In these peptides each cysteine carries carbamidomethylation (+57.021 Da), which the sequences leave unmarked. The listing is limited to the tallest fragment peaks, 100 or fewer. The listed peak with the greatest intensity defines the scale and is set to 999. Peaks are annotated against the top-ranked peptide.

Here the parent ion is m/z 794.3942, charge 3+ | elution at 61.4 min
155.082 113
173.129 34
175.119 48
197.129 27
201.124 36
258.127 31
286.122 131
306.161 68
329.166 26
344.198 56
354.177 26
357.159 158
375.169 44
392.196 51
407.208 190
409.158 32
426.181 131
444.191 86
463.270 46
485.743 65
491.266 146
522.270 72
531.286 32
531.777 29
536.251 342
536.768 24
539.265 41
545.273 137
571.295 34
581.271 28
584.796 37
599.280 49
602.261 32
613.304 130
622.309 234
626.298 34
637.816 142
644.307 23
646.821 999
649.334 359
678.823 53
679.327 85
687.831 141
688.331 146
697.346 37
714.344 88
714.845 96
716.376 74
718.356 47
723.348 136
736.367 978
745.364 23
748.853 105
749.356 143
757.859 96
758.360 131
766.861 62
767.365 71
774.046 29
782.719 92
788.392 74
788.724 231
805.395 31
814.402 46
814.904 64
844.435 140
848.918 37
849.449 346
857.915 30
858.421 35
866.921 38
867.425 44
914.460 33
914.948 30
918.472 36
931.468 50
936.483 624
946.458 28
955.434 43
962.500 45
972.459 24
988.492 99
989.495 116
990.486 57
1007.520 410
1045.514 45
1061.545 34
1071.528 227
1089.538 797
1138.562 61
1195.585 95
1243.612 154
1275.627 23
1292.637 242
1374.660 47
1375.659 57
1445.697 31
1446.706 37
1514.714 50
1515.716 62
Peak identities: 175.119: y1 +R | 306.161: y2 +M | 407.208: y3 +T | 536.251: y4 +E | 649.334: y5 +L | 736.367: y6 +S | 849.449: y7 +L | 936.483: y8 +S | 1007.520: y9 +A | 1138.562: y10 +M | 1195.585: y11 +G | 1292.637: y12 +P | 646.821: y12^2+ | 697.346: y13^2+ +T | 197.129: b2 +VP | 344.198: b3 +F | 491.266: b4 +F | 716.376: b6 +PQ | 844.435: b7 +Q | 931.468: b8 +S | 988.492: b9 +G | 1089.538: b10 +T | 1243.612: b12 +PG | 1374.660: b13 +M | 1445.697: b14 +A | 718.356: y6-H2O | 918.472: y8-H2O | 990.486: y9-NH3 | 637.816: y12-H2O^2+ | 1071.528: b10-H2O | 1514.714: b15-H2O | 463.270: a4 | 1061.545: a10 | 788.392: prec-H2O^3+ | 788.724: prec-NH3^3+ | 155.082: int PG | 173.129: int SL-CO | 201.124: int SL | 286.122: int PGM | 354.177: int PQQ | 357.159: int PGMA | 392.196: int PFF | 444.191: int PGMAS | 599.280: int PQQSGT | 745.364: int PFFPQQ | 989.495: b9 13C | 1375.659: b13 13C | 1446.706: b14 13C | 1515.716: b15-H2O 13C
Candidate sequences: {"VPFFPQQSGTPGMASLSLETMR": "very likely, 95%", "PVFFPQQSGTPGMASLSLETMR": "long shot, 5%"}
The peaks leave doubt about the order of one residue pair.
PTMs: none
Share of listed intensity explained: 72%
Bond coverage: 19 of 21
Taxon: Homo sapiens
Precursor neutral mass: 2380.161 Da

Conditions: Sample origin: Homo sapiens. Peptide fragmentation: HCD.